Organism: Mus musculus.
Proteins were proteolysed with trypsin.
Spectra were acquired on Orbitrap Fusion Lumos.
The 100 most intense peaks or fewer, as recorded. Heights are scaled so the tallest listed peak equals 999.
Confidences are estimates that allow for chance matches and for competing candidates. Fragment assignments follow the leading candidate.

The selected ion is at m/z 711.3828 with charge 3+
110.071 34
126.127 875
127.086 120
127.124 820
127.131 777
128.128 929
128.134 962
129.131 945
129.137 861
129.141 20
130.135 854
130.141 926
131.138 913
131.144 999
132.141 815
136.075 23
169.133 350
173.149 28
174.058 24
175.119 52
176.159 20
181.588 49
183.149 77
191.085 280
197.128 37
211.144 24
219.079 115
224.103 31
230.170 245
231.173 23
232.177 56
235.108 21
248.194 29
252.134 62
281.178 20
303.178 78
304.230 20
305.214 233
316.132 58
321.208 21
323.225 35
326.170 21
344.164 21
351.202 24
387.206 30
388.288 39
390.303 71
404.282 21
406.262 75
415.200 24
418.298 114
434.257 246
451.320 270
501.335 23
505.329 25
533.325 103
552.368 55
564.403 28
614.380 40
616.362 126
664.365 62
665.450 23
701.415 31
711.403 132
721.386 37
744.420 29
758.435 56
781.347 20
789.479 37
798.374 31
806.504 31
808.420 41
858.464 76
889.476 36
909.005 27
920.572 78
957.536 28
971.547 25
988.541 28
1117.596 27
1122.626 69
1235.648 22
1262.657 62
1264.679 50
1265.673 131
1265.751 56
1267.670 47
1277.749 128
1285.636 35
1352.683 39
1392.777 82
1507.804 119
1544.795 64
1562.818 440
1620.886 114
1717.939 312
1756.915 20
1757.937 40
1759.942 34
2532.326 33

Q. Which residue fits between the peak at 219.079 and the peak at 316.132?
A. Difference 97.053, in line with proline (P) (residue mass 97.053).

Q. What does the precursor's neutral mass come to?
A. Using (m/z − 1.00728) × 3, the mass is 2131.127 Da.

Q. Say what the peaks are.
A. 451.320 [y1], 552.368 [y2], 665.450 [y3], 920.572 [y6], 1277.749 [y9], 1392.777 [y10], 1507.804 [y11], 1620.886 [y12], 1717.939 [y13], 909.005 [y14++], 957.536 [y15++], 219.079 [b2], 316.132 [b3], 415.200 [b4], 252.134 [b3-CH4SO], 351.202 [b4-CH4SO], 191.085 [a2], 387.206 [a4], 326.170 [PLD internal], 305.214 [tag ion], 126.127 [tag reporter], 127.124 [tag reporter], 127.131 [tag reporter], 128.128 [tag reporter], 128.134 [tag reporter], 129.131 [tag reporter], 129.137 [tag reporter], 129.141 [tag reporter], 130.135 [tag reporter], 130.141 [tag reporter], 131.138 [tag reporter], 131.144 [tag reporter], 132.141 [tag reporter]

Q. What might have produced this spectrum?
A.
1. M[Oxidation]APVPLDDSNRPASLTK[TMTpro]: 99%

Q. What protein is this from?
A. Bcl-2-associated transcription factor 1 (Bclaf1, Q8K019), residues 549 to 565.